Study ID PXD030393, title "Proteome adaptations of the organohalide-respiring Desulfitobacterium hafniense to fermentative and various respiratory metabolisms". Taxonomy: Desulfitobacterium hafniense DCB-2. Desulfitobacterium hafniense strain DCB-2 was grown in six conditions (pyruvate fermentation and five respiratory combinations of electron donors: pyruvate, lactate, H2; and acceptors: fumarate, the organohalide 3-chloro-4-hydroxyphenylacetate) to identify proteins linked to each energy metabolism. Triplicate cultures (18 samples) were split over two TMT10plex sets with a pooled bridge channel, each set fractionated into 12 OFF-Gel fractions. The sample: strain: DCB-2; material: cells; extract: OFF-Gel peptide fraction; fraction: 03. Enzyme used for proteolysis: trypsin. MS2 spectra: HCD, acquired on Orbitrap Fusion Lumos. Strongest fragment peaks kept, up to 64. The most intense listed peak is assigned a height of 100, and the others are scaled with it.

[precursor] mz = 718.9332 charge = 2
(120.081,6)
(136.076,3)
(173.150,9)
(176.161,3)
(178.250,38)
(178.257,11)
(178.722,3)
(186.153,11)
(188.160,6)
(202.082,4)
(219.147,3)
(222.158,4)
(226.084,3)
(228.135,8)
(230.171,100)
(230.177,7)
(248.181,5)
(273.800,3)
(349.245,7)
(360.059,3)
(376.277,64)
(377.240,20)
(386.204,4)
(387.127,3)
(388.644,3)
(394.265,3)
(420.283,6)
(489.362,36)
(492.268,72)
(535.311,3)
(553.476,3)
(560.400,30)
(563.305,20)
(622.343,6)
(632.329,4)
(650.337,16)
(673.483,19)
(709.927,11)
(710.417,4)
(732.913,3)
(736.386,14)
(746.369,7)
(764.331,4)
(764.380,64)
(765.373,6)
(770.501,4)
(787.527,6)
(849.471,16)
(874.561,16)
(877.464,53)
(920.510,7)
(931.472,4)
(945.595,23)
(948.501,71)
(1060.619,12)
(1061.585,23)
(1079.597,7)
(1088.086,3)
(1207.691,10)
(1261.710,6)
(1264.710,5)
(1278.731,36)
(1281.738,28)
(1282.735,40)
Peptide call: (+229.16)-FDASNLAIK(+229.16), confident, 99%
PTMs: a TMT 6/10/11-plex tag on the N-terminus and a TMT 6/10/11-plex tag on K9
Formula: C60[13C]8H111N13[15N]2O18
Monoisotopic mass: 1435.8441 Da
Explained intensity: 73%
Bonds covered: 8 of 8
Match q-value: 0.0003
From protein: Uncharacterized protein (Dhaf_0997, B8FYH0)
Protein positions: 92-100
Species: Desulfitobacterium hafniense
Measured neutral mass: 1435.852 Da
Explained peaks: 120.081 Imm-F, 202.082 SN internal, 228.135 NL internal, 230.171 cleaved tag, 349.245 a1, 376.277 y1, 377.240 b1, 386.204 ASNL internal, 394.265 y5^2, 489.362 y2, 492.268 b2, 535.311 a3, 560.400 y3, 563.305 b3, 622.343 a4, 632.329 b4-18, 650.337 b4, 673.483 y4, 709.927 prec-18^2, 710.417 prec-17^2, 736.386 a5, 746.369 b5-18, 764.380 b5, 770.501 y5-17, 787.527 y5, 849.471 a6, 874.561 y6, 877.464 b6, 920.510 a7, 931.472 b7-17, 945.595 y7, 948.501 b7, 1060.619 y8, 1061.585 b8